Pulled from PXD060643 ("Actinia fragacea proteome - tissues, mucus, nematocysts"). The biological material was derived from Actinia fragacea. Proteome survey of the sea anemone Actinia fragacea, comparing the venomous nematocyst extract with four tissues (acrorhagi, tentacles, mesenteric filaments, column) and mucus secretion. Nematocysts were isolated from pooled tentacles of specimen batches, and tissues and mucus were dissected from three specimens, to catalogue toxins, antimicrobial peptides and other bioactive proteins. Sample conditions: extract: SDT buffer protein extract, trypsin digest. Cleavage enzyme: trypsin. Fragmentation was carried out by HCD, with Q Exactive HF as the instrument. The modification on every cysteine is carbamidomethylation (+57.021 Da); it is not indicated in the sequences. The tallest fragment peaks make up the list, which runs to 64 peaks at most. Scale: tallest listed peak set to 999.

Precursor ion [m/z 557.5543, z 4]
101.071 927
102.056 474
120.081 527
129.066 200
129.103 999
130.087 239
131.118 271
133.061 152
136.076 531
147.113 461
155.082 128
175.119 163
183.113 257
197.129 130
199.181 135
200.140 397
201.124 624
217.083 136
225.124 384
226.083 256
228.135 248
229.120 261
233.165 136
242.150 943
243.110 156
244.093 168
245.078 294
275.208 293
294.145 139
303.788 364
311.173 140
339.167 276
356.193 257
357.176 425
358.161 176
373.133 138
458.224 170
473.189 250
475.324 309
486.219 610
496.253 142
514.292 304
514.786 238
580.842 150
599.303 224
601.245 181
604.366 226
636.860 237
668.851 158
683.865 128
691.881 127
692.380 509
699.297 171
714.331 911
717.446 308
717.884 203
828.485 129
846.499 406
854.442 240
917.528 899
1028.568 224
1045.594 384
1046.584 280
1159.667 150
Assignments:
m/z 101.07: immonium Q
m/z 102.06: immonium E
m/z 129.10: y1-H2O
m/z 130.09: y1-NH3
m/z 147.11: y1
m/z 183.11: internal SL-H2O
m/z 200.14: internal NL-CO
m/z 201.12: internal SL
m/z 217.08: internal ES
m/z 225.12: b2-NH3
m/z 228.14: internal NL
m/z 229.12: internal ID
m/z 242.15: b2
m/z 243.11: internal QN
m/z 244.09: internal QD
m/z 245.08: internal DE
m/z 275.21: y2
m/z 339.17: b3-H2O
m/z 356.19: internal IQN
m/z 357.18: b3
m/z 358.16: internal DEI
m/z 373.13: internal QDE
m/z 458.22: a4
m/z 473.19: internal DEID
m/z 475.32: y4
m/z 486.22: b4
m/z 514.29: y9-H2O^2
m/z 514.79: y9-NH3^2
m/z 599.30: b5
m/z 604.37: y5
m/z 636.86: y11^2
m/z 691.88: y12-H2O^2
m/z 692.38: y12-NH3^2
m/z 714.33: b6
m/z 717.45: y6
m/z 828.49: y7-H2O
m/z 846.50: y7
m/z 917.53: y8
m/z 1028.57: y9-NH3
m/z 1045.59: y9
Top hit: LQDEIDIQNLQAELESLKK
Est. probability: 0.99
Calculated monoisotopic mass: 2226.1743 Da; Precursor mass error: +6.2 ppm; Bonds covered: 14 of 18